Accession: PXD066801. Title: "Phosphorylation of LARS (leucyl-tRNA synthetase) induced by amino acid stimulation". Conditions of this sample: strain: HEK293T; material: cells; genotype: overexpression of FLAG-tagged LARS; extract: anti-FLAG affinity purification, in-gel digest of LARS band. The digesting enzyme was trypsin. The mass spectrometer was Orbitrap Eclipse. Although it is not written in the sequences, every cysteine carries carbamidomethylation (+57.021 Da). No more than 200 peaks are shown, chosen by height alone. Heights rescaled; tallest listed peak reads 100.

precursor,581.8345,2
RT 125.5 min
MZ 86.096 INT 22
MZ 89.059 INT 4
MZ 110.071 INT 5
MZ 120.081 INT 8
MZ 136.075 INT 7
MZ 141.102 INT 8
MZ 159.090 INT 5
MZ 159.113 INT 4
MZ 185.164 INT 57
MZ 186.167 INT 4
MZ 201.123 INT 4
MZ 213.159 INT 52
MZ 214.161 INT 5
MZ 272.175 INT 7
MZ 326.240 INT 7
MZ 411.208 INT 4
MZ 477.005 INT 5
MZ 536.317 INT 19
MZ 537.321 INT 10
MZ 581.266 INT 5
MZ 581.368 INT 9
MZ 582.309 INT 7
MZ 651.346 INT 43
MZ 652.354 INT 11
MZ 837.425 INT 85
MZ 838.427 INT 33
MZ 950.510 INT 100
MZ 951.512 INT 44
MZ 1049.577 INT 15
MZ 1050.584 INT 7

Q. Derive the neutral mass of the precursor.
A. Taking the proton mass 1.00728 off the m/z and then multiplying by 2 gives 1161.654 Da.

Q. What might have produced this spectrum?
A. {"IVIWDFLTR": 0.99}

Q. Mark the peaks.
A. 950.51 y_7, 837.43 y_6, 185.16 a_2, 213.16 b_2, 951.51 y_7 13C, 651.35 y_5, 838.43 y_6 13C, 86.10 Imm-L/I, 536.32 y_4, 1049.58 y_8, 652.35 y_5 13C, 537.32 y_4 13C, 120.08 Imm-F, 1050.58 y_8 13C, 326.24 b_3, 159.09 Imm-W, 214.16 b_2 13C, 186.17 a_2 13C

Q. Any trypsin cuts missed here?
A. Missed cleavages: none.

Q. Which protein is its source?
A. Retinoblastoma-binding protein 5 (RBBP5, Q15291), residues 48 to 56.